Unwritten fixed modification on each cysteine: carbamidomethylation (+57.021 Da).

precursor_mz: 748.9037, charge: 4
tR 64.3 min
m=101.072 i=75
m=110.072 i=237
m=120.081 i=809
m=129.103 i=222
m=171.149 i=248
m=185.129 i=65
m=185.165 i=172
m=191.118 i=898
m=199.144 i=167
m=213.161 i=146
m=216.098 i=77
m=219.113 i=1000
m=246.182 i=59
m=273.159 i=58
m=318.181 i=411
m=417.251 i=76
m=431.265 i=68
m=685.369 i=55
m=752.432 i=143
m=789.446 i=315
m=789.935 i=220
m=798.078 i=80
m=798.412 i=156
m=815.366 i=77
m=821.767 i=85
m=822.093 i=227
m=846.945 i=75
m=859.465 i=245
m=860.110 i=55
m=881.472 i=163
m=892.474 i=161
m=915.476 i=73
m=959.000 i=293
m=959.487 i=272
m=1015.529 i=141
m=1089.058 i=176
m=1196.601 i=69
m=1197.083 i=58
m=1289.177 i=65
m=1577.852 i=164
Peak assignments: immonium Q 101.07, immonium H 110.07, immonium F 120.08, y1-H2O 129.10, internal-VV-CO 171.15, internal-LA 185.13, internal-VL-CO 185.17, a2 191.12, internal-VV 199.14, internal-VL 213.16, internal-SQ 216.10, b2 219.11, y2 246.18, b3 318.18, b4 417.25, y6 752.43, y13^2 789.45, y20^3 798.08, y20^3 isotope 798.41, y21^3 821.77, y14^2 846.95, y22^3 859.47, y7 881.47, y23^3 892.47, y15^2 915.48, y16^2 959.00, y17^2 1015.53, y18^2 1089.06, y20^2 1196.60, y13 1577.85
Sequence: AFVVLASQFLSHDPEQLTKELQQHVK
Estimated confidence: very high
Elemental formula: C136H214N36O40 | Error: +1.3 ppm | Backbone bonds with an ion: 14 of 25 | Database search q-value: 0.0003 | Taxon: Homo sapiens | Measured neutral mass: 2991.586 Da | Stretches of unproven order: A1-F2, S7-Q8, P14-K19, L21-H24, V25-K26

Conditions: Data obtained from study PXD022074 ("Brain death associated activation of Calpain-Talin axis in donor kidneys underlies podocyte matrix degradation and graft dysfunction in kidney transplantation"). Organism of origin: Homo sapiens. Recorded for this sample: run type: fraction series; material: kidney cortex biopsy, pooled; fraction: gel slice 12. Proteins were cut into peptides with trypsin. Data were collected on Q Exactive HF.